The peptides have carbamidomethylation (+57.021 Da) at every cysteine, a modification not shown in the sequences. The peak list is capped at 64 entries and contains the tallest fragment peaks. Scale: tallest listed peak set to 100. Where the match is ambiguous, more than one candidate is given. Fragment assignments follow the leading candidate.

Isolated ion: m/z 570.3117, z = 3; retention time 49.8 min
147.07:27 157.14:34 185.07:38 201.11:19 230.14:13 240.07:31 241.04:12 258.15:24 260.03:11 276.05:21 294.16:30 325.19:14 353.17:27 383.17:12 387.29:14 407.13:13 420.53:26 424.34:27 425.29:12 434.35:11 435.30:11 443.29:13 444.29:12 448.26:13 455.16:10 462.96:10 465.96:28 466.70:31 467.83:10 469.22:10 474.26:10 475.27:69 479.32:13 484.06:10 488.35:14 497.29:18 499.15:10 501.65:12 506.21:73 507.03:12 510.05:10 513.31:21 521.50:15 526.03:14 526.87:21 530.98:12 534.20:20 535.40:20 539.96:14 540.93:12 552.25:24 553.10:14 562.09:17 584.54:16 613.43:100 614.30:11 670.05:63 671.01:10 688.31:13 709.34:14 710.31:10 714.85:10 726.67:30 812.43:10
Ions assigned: y1 147.07, a2 230.14, b2-H2O 240.07, b2 258.15, y2 260.03, b3-H2O 353.17, y4 475.27, y9²⁺ 535.40, y11²⁺ 613.43, y12²⁺ 670.05, y13²⁺ 726.67, y7 812.43
ID: EQLLGVQ(+0.98)QHLSNTLK, low or EQLLGVQQ(+0.98)HLSNTLK, very low
Positional isomers that this scan does not fully resolve.
Source protein: Cytospin-A (SPECC1L, Q69YQ0) | Protein positions: 507-521

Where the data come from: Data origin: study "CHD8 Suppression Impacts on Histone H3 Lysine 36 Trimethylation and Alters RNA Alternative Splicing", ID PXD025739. Origin (species): Homo sapiens. Sample details: strain: iPSC-derived neural progenitor line GM8330-8; material: nuclear fraction; treatment: CHD8 immunoprecipitation (antibody NB100-60417, N-terminal); extract: co-immunoprecipitate, in-gel trypsin digest. Peptides were produced with trypsin as the protease. Fragmentation: HCD; instrument: Orbitrap Fusion. MS2 resolution: low (0.5 m/z tolerance).